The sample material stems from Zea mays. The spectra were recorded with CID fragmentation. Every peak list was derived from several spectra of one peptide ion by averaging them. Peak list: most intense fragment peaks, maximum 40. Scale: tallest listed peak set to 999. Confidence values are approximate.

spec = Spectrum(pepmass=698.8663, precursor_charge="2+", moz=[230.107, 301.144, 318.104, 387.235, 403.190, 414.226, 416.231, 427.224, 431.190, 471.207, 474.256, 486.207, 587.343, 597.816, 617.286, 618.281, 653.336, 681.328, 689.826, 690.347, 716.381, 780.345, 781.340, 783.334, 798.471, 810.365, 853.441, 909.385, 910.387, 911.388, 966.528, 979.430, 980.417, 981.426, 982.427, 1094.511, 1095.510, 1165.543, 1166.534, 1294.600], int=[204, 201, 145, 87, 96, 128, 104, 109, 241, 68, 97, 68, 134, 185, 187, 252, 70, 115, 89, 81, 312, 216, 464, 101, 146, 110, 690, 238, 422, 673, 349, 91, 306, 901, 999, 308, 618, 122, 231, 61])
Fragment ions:
* 853.441 = y7
* 966.528 = y8
* 716.381 = y6
* 431.190 = b4
* 597.816 = y10(2+)
* 318.104 = b3
* 587.343 = y5
* 681.328 = b6
* 810.365 = b7
* 427.224 = y7(2+)
* 474.256 = y4
* 403.190 = a4
* 690.347 = p-NH3(2+)
* 653.336 = a6
ID: AMDIIHELGLER [99%]
Elemental formula: C60H101N17O19S | Calculated monoisotopic mass: 1395.7180 Da | Explained intensity: 27% | Bond coverage: 7 of 11 | Stretches of unproven order: A1-M2, G9-R12